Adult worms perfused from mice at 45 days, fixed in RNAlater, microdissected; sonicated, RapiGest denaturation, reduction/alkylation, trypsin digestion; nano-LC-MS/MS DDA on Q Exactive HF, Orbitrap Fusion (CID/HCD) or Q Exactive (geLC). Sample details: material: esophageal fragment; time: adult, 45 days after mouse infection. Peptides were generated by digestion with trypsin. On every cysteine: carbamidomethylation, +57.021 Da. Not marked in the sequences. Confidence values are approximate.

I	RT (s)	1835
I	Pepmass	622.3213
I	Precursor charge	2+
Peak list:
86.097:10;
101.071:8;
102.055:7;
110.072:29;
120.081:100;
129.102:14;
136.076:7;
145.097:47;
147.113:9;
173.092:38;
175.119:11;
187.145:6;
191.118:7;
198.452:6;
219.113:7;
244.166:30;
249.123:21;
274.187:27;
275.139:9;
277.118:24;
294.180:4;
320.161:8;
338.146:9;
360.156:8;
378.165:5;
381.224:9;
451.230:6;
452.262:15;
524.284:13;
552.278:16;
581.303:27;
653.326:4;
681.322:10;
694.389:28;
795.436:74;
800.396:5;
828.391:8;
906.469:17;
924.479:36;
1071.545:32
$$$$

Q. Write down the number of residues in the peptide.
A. It contains 11 residues.

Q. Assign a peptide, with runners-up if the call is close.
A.
1. TAFETIEAHPK: high

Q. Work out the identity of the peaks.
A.
86.097,immonium L/I
102.055,immonium E
110.072,immonium H
120.081,immonium F
129.102,y1-H2O
145.097,a2
147.113,y1
173.092,b2
191.118,internal-AF-CO
219.113,internal-AF
244.166,y2
249.123,internal-FE-CO
277.118,internal-FE
320.161,b3
338.146,internal-EAH
360.156,internal-FET-H2O
378.165,internal-FET
381.224,y3
451.230,internal-IEAH
452.262,y4
581.303,y5
694.389,y6
795.436,y7
906.469,y8-H2O
924.479,y8
1071.545,y9

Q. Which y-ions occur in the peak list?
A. y1, y2, y3, y4, y5, y6, y7, y8 and y9.

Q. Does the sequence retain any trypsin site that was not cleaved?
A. None.

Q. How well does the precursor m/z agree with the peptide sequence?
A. The theoretical m/z is 622.3195, which gives an error of +2.9 ppm.

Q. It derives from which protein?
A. Calpain (P27730), residues 728 to 738; number of other genes with the same peptide: 1.